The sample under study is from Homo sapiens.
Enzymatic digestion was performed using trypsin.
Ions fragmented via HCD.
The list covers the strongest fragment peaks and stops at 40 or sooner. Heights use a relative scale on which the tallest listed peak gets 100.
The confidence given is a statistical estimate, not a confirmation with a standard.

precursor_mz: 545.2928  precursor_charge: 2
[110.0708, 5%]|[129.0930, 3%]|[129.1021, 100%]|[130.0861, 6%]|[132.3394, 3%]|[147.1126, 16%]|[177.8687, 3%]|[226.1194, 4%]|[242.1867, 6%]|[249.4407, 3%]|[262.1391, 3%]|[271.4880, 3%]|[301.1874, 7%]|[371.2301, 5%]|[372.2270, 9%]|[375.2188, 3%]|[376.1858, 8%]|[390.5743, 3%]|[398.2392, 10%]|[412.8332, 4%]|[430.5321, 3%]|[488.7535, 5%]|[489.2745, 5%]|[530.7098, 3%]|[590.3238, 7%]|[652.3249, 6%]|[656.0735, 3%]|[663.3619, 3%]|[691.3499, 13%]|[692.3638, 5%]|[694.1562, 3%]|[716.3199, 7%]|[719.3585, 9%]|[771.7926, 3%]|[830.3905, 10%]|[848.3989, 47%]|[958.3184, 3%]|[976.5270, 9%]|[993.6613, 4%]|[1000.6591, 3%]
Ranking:
1. IKEETLNDK (prob. 99%)
Modified residues: none | Calculated monoisotopic mass: 1088.5714 Da | Backbone bonds with an ion: 8 of 8 | Source protein: Polyprenol dehydrogenase (DHRSX, Q8N5I4) | Protein positions: 87-95 | Precursor neutral mass: 1088.571 Da | Residues whose order the peaks leave open: none
Fragment matches: 129.10 (y_1-H2O), 848.40 (y_7), 147.11 (y_1), 830.39 (y_7-H2O), 719.36 (y_6), 376.19 (y_3), 590.32 (y_5), 242.19 (b_2), 130.09 (y_1-NH3), 489.27 (y_4), 371.23 (b_3), 488.75 (y_8^2), 262.14 (y_2)